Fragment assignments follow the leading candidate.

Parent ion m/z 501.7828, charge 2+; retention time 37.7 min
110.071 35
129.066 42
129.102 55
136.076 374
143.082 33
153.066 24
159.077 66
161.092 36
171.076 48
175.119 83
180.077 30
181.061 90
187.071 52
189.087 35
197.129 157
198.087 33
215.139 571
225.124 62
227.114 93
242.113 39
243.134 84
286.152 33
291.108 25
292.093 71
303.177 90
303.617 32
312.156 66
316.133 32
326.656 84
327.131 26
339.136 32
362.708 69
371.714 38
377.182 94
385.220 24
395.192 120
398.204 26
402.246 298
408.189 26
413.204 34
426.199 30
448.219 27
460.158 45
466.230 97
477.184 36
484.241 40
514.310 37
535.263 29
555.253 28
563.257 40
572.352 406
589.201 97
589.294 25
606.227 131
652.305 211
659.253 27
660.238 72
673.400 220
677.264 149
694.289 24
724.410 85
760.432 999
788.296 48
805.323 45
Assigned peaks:
- internal-ST-CO, 161.092
- internal-ST-H2O, 171.076
- y1, 175.119
- internal-ST, 189.087
- a2, 215.139
- b2-H2O, 225.124
- b2, 243.134
- y2-NH3, 286.152
- y2, 303.177
- b3-H2O, 312.156
- y7-H2O²⁺, 371.714
- y3-NH3, 385.220
- y3, 402.246
- b4-H2O, 413.204
- b5-H2O, 484.241
- y5, 572.352
- y6, 673.400
- y7, 760.432
Candidates:
1) EISTAVVQR [99%]
Elemental formula: C42H75N13O15
Calculated monoisotopic mass: 1001.5506 Da
Protein's organism: Homo sapiens
Neutral mass: 1001.551 Da
Residues whose order the peaks leave open: E1-I2, A5-V6

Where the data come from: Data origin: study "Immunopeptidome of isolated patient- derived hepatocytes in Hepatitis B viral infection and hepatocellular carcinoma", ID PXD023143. The sample was obtained from Homo sapiens. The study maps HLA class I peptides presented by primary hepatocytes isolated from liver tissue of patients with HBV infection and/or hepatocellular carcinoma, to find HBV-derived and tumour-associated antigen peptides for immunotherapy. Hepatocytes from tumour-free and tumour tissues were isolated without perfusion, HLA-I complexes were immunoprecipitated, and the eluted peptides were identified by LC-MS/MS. Protease treatment was omitted before the peptides were measured. Acquired on Orbitrap Fusion Lumos with HCD.